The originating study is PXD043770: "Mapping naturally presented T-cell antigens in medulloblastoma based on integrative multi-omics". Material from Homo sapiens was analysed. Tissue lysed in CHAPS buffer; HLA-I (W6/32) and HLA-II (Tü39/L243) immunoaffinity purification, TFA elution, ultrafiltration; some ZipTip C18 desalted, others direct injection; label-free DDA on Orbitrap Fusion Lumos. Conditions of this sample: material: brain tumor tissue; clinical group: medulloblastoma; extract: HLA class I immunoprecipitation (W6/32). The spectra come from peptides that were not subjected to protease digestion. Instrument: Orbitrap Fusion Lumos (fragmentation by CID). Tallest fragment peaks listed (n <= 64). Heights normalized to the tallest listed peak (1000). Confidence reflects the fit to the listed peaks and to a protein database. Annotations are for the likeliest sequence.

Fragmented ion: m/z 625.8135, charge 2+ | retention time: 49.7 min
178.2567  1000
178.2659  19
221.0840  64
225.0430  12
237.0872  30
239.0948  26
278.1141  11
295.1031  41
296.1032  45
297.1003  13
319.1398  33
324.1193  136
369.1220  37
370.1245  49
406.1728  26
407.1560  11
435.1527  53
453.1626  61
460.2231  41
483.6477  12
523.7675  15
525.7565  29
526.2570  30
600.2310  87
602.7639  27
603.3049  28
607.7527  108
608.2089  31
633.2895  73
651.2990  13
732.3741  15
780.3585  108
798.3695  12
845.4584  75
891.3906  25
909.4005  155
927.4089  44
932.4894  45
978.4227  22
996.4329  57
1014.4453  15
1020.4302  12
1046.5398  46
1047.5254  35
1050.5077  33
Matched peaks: 319.1398 y2+, 406.1728 y3+, 1050.5077 y8+, 525.7565 y8++, 732.3741 b6+, 845.4584 b7+, 932.4894 b8+, 1046.5398 b9+, 523.7675 b9++, 526.2570 y8++ M+1
Best hit: TVVERM[Oxidation]LSNW (probable, 90%)
PTMs: oxidation on M6
Elemental formula: C54H87N15O17S
Protein match: Plexin-B2 (PLXNB2, O15031)
Position in protein: 1395-1404
Protein's organism: Homo sapiens